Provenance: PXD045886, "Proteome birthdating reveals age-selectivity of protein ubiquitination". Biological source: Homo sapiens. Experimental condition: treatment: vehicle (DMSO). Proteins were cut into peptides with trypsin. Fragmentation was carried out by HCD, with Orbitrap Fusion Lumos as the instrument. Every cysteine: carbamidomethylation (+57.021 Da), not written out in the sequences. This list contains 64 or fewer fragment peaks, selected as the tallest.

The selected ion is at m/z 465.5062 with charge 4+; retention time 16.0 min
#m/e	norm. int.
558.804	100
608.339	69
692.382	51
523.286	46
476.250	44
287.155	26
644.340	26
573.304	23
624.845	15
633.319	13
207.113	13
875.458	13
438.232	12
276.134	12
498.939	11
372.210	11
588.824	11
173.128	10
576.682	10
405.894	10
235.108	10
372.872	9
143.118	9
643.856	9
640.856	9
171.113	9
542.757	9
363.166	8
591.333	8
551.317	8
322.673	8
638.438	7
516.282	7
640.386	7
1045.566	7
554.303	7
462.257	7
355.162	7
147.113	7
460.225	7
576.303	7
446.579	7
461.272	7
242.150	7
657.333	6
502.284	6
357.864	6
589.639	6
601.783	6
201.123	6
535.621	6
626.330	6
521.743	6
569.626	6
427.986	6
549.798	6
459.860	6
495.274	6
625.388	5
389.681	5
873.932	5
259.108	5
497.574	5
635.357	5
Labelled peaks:
- 558.80: y(10)++
- 608.34: y(11)++
- 692.38: y(13)++
- 523.29: y(9)++
- 476.25: b(4)
- 644.34: b(6)
- 573.30: b(5)
- 633.32: y(6)
- 207.11: internal SF-CO
- 875.46: y(7)
- 438.23: y(7)++
- 276.13: internal FQ
- 173.13: a(2)
- 405.89: y(11)+++
- 235.11: internal SF
- 372.87: y(10)+++
- 143.12: internal AV-CO
- 643.86: y(12)++
- 171.11: internal AV
- 363.17: internal SFQ
- 1045.57: y(9)
- 147.11: y(1)
- 576.30: y(5)
- 461.27: y(4)
- 242.15: internal AVA
- 201.12: b(2)
- 626.33: b(6)-H2O
- 549.80: y(10)-H2O++
Possible peptides: {"ISFQPAVAGIK(+114.04)GDKADK": "99%"}
Formula: C82H135N23O26
Precursor mass error: +0.4 ppm
Intensity explained: 66%
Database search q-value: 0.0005
Protein: Integral membrane protein 2C (ITM2C, Q9NQX7)
Protein positions: 4-20
Taxon: Homo sapiens
Residues the ladder does not order: I1-S2, F3-Q4, G9-I10, K14-D16